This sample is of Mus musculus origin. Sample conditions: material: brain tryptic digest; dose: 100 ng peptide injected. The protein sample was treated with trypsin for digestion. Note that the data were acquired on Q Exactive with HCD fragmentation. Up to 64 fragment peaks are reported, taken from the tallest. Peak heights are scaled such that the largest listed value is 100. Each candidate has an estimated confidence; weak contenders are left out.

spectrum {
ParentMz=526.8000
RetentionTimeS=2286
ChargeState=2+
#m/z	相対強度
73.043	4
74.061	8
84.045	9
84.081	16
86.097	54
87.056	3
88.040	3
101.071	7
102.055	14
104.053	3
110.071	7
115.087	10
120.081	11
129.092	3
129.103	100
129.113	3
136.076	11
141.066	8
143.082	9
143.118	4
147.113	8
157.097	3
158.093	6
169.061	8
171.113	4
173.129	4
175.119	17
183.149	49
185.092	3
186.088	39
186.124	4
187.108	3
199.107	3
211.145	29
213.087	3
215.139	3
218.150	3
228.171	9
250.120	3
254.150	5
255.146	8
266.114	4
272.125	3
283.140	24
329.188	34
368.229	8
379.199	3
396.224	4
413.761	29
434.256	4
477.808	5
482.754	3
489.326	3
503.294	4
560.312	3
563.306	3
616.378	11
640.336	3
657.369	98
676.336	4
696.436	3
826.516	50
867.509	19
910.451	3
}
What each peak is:
* 175.12 = y1 +R
* 503.29 = y4 +SLQ
* 560.31 = y5 +G
* 657.37 = y6 +P
* 329.19 = y6 2+
* 867.51 = y8 +PL
* 434.26 = y8 2+
* 186.09 = b2 +AN
* 283.14 = b3 +P
* 396.22 = b4 +L
* 640.34 = y6-NH3
* 169.06 = b2-NH3
* 266.11 = b3-NH3
* 379.20 = b4-NH3
* 158.09 = a2
* 255.15 = a3
* 368.23 = a4
* 183.15 = int PL-CO
* 211.15 = int PL
* 84.05 = imm(Q-NH3)
* 86.10 = imm(L/I)
* 87.06 = imm(N)
* 101.07 = imm(Q)
* 129.11 = imm(R)
Rank 1: ANPLPGSLQR
Estimated confidence: 99%
Precursor error: +7.6 ppm; Protein: CLIP-associating protein 2 (Clasp2, Q8BRT1); Residues: 364-373; Observed mass: 1051.585 Da; Residues whose order the peaks leave open: A1-N2, S7-Q9